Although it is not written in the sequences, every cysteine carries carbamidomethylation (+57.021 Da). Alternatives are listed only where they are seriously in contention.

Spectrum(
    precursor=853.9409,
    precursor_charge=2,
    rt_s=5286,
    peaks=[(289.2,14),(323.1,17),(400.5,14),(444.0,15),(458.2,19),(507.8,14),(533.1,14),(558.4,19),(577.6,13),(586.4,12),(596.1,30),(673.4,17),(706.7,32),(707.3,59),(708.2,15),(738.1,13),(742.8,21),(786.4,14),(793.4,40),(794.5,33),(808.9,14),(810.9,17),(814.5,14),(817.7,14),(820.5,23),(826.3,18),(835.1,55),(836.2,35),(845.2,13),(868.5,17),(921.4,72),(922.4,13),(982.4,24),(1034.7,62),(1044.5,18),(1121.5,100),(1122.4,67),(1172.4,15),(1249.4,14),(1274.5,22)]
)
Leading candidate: DINDKSLTLGMTEAAK - 0.90
Monoisotopic mass: 1705.8557 Da
Precursor mass error: +6.8 ppm
Cleavages seen: 7 of 15
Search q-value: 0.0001
Species: Escherichia coli
Observed mass: 1705.867 Da
Order taken from the database: D1-D4, G10-E13, A14-K16
Ion assignments:
  289.2 y3
  707.3 y7
  820.5 y8
  921.4 y9
  1034.7 y10
  1121.5 y11
  458.2 b4
  586.4 b5
  673.4 b6
  786.4 b7
  558.4 a5
  845.2 precursor-H2O 2+
  708.2 y7 M+1
  922.4 y9 M+1
  1122.4 y11 M+1

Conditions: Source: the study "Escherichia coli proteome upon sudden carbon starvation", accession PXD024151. In terms of species, the sample is from Escherichia coli. The sample: material: cells. Protein digestion was performed with trypsin. Instrument used: LTQ Orbitrap Elite. Fragmentation used: CID. Fragments were measured at unit resolution, so match them within 0.5 m/z.